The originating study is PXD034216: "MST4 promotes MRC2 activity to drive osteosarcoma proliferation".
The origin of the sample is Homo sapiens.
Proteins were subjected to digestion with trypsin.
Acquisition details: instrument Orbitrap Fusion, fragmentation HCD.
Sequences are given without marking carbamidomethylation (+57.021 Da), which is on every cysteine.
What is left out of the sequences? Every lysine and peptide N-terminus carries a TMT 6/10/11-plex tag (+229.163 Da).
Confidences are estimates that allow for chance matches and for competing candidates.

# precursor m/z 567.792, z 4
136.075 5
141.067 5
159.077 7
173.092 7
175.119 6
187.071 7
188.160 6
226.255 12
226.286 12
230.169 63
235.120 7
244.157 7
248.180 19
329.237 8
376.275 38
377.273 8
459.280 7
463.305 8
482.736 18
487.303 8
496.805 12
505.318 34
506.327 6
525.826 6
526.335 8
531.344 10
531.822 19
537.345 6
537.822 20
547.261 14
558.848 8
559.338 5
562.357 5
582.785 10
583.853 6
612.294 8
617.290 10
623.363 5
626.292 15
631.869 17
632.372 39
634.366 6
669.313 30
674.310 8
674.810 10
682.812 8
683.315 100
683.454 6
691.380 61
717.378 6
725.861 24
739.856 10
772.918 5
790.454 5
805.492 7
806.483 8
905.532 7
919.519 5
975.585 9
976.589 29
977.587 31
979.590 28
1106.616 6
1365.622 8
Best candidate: YQGRDDEASNLVGEEK (confidence 0.99)
Mods: only the fixed ones
Explained intensity: 45%
Bonds covered: 9 of 15
Protein: Rho GTPase-activating protein 18 (ARHGAP18, Q8N392)
Residues: 201-216
Organism: Homo sapiens
Fragment assignments: 376.275 [y1 +K]; 505.318 [y2 +E]; 634.366 [y3 +E]; 691.380 [y4 +G]; 790.454 [y5 +V]; 482.736 [b6^2]; 547.261 [b7^2 +E]; 626.292 [b9^2 +AS]; 1365.622 [b10 +N]; 683.315 [b10^2]; 739.856 [b11^2 +L]; 487.303 [y2-H2O]; 244.157 [y2-H2O^2]; 617.290 [b9-H2O^2]; 674.310 [b10-H2O^2]; 136.075 [imm Y]; 230.169 [whole tag]; 674.810 [b10-H2O^2 iso1]